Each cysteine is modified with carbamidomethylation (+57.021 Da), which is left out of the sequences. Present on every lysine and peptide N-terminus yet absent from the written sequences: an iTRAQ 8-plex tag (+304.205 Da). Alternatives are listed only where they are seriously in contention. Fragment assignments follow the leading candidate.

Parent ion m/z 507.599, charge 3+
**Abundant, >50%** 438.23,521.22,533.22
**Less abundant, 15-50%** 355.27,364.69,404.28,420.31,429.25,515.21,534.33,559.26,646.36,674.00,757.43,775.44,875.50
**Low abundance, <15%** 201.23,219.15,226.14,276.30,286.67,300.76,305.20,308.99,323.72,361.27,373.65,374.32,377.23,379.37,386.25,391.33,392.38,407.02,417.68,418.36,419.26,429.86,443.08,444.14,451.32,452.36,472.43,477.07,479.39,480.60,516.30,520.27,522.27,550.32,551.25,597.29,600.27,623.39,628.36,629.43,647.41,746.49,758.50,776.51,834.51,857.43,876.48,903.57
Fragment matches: y2 +TR (276.30) | y3 +Q (404.28) | y4 +E (533.22) | y5 +L (646.36) | y5++ (323.72) | y6 +E (775.44) | y7 +Q (903.57) | b1 +D (420.31) | b2 +T (521.22) | b4 +PQ (746.49) | b5 +E (875.50) | b5++ (438.23) | b7++ +LE (559.26) | b8++ +Q (623.39) | b9++ +T (674.00) | y3-H2O (386.25) | y5-H2O (628.36) | y6-H2O (757.43) | b5-H2O (857.43) | b5-H2O++ (429.25) | b7-H2O++ (550.32) | a1 (392.38) | b2 M+1 (522.27) | y4 M+1 (534.33) | y5 M+1 (647.41) | y6-H2O M+1 (758.50) | y6 M+1 (776.51) | b5 M+1 (876.48)
Top hit: DTPQELEQTR
Assignment confidence: secure
Bonds covered: 9 of 9
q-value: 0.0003
Source protein: Cullin 2 (Cul2, D4A0H4)
Location: 660-669
Precursor neutral mass: 1519.775 Da
Order taken from the database: none

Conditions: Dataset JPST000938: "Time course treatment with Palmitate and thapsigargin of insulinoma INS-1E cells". Organism of origin: Rattus rattus. Conditions of this sample: material: INS-1E insulinoma cells; strain: INS-1E. The proteins were cleaved with trypsin. Instrument: LTQ Orbitrap Velos, CID. Fragments were measured at unit resolution, so match them within 0.5 m/z.